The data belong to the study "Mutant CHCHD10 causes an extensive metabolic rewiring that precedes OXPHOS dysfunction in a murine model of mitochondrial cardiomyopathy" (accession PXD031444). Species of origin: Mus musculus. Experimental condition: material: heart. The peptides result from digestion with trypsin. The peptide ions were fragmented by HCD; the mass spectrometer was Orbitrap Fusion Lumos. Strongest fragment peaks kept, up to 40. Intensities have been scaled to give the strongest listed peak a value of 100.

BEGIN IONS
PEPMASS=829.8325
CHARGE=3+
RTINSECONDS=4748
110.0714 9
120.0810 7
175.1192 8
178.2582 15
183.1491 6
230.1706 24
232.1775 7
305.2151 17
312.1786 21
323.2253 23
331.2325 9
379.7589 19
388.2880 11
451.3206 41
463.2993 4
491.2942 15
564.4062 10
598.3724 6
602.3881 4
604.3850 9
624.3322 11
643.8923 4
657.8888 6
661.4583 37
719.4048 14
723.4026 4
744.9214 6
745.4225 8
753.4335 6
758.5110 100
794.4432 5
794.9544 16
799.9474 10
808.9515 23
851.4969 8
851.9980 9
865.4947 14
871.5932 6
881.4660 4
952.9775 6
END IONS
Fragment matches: y4 at 758.5110; y1 at 451.3206; y3 at 661.4583; b8++ at 808.9515; y4++ at 379.7589; intact tag at 305.2151; b1 at 491.2942; b9++ at 865.4947; b3 at 719.4048; b8-H2O++ at 799.9474; y2 at 564.4062; y3++ at 331.2325; b7++ M+1 at 745.4225; y5 at 871.5932; b7++ at 744.9214; b5++ at 657.8888; a1 at 463.2993
Candidate sequences:
#1 (tmtpro)-WIDK(tmtpro)YSSQLPPLK(tmtpro)	almost certain
Modified residues: a TMTpro tag on the N-terminus, a TMTpro tag on K4 and a TMTpro tag on K13; Chemical formula: C99[13C]21H190N20[15N]6O29; Calculated monoisotopic mass: 2486.4719 Da; Precursor mass error: +1.5 ppm; Matched intensity: 60%; Bonds covered: 9 of 12; Protein's organism: Mus musculus; Neutral mass: 2486.476 Da